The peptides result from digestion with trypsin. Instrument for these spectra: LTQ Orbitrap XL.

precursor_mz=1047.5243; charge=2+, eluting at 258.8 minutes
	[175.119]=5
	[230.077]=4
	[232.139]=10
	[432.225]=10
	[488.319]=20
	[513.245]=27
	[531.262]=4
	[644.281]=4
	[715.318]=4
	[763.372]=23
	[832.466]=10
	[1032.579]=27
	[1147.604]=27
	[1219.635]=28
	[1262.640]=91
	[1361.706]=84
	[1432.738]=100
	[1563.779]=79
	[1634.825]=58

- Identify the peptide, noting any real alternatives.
  #1 MGTGLAMAVDDSINMVSLLR (99%)

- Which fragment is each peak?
  175.119,y1
488.319,y4
832.466,y7
1032.579,y9
1147.604,y10
1262.640,y11
1361.706,y12
1432.738,y13
1563.779,y14
1634.825,y15
531.262,b6
513.245,b6-H2O
644.281,b7-H2O
715.318,b8-H2O